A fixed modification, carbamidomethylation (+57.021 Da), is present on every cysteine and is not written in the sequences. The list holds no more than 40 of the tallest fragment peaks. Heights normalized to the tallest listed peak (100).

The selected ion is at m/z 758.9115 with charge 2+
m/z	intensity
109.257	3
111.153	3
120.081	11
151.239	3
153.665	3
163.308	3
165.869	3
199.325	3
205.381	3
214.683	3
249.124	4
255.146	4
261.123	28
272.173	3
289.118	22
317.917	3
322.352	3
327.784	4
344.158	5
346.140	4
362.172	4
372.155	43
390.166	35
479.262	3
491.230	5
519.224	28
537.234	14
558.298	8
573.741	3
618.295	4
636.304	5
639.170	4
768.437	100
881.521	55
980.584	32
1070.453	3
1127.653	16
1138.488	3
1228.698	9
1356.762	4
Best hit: [Delta:H(2)C(2)]-DFTFVLPIGASAPR 85%
Calculated mass: 1515.8086 Da
Explained intensity: 85%
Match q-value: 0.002
Source protein: Uncharacterized protein (NVIE_016740, A0A060HS03)
Protein's organism: Nitrososphaera viennensis
Stretches of unproven order: D1-F2, P7-I8, G9-A12, P13-R14
Interpreted peaks:
768.437 y8
881.521 y9
372.155 b3-H2O
390.166 b3
980.584 y10
519.224 b4-H2O
261.123 a2
289.118 b2
1127.653 y11
537.234 b4
120.081 imm(F)
1228.698 y12
558.298 y6
636.304 b5
362.172 a3
249.124 internal-FT
618.295 b5-H2O
255.146 y2-NH3
272.173 y2

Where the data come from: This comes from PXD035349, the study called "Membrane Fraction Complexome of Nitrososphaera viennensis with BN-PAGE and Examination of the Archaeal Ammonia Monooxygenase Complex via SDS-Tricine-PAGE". This sample is of Nitrososphaera viennensis EN76 origin. The study characterises the membrane protein complexes of the ammonia-oxidizing archaeon Nitrososphaera viennensis to determine the subunit composition of the ammonia monooxygenase (AMO) complex. Membrane proteins from bioreactor-grown cells were separated by blue native PAGE, and gel bands were analysed by proteomics. The main AMO band was further resolved by SDS-Tricine-PAGE, and an AmoC band was digested with trypsin, chymotrypsin or GluC to distinguish AmoC homologs. Conditions of this sample: strain: EN76; material: membrane fraction; medium: freshwater medium with ammonium chloride and pyruvate; setting: continuous bioreactor culture; extract: n-dodecyl-beta-D-maltoside solubilised membrane proteins, gel bands. Digested with trypsin. MS instrument: Q Exactive HF. Fragment peaks have been charge-reduced to 1+ wherever their charge could be determined.